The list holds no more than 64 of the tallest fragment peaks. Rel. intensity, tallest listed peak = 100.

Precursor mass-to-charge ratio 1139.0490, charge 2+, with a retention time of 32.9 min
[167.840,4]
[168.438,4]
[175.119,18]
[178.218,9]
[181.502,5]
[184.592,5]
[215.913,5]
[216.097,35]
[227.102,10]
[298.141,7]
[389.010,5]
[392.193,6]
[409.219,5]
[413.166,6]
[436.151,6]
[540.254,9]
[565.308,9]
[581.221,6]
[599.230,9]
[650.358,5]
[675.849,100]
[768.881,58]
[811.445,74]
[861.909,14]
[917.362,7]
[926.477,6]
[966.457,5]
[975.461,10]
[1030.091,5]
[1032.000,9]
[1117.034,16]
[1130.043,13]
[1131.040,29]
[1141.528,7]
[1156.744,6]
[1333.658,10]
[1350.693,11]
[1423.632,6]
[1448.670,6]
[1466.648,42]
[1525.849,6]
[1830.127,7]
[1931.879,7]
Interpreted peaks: 175.119 [y_1]; 409.219 [y_3]; 565.308 [y_5]; 811.445 [y_7]; 926.477 [y_8]; 1350.693 [y_12]; 675.849 [y_12++]; 768.881 [y_14++]; 861.909 [y_16++]; 216.097 [b_2]; 1466.648 [b_14]; 392.193 [y_3-NH3]; 1333.658 [y_12-NH3]; 1931.879 [y_18-NH3]; 1130.043 [parent-H2O++]; 227.102 [PE internal]; 298.141 [PEA internal]; 413.166 [PEAD internal]; 599.230 [PEADAD internal]
Peptide call: TNIPEADADGRPNDFVGVYAR
Probability: 90%
Mods: none | Elemental formula: C98H149N29O34 | Mass error: +0.6 ppm | Explained intensity: 71% | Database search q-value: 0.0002 | From protein: Uncharacterized protein (Fjoh_2059, A5FI83) | Residues: 342-362 | Species: Flavobacterium johnsoniae

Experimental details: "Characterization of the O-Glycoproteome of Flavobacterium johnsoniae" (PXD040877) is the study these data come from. Source organism: Flavobacterium johnsoniae UW101. Protease used: trypsin. Instrument: Orbitrap Fusion Lumos.